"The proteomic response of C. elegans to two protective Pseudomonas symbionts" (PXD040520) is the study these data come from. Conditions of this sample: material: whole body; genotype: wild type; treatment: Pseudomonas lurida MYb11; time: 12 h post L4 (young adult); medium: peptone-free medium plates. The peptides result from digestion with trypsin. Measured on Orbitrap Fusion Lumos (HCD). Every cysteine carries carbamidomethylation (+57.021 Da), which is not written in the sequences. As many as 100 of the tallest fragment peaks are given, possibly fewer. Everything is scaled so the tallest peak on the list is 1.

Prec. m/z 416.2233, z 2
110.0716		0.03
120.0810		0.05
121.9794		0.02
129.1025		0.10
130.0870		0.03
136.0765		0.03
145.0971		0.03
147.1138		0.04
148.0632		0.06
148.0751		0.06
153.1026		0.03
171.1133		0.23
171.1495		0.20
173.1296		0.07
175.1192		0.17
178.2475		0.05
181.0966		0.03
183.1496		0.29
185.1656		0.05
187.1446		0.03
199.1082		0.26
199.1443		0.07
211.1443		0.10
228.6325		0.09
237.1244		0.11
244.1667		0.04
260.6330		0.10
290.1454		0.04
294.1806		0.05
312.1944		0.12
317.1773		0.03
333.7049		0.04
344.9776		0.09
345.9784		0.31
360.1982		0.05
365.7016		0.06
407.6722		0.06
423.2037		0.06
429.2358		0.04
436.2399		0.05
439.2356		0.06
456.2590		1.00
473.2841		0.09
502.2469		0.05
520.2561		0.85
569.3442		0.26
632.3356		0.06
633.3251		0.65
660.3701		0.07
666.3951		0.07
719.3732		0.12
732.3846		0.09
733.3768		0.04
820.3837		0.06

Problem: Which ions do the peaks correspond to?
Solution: a2 (171.1133), y1 (175.1192), b2-H2O (181.0966), b2 (199.1082), y4-CH4SO(2+) (228.6325), y4(2+) (260.6330), b3-H2O (294.1806), b3 (312.1944), y5(2+) (317.1773), y6-CH4SO(2+) (333.7049), y6(2+) (365.7016), y3 (423.2037), y4-CH4SO (456.2590), y4-H2O (502.2469), y4 (520.2561), y5-CH4SO (569.3442), y6-CH4SO (666.3951)

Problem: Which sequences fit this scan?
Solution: TPLPTM(ox)R (confidence 98%)

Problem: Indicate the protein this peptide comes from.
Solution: Dihydropyrimidine dehydrogenase [NADP(+)] (dpyd-1, Q18164), residues 340 to 346.

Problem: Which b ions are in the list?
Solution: b2 and b3.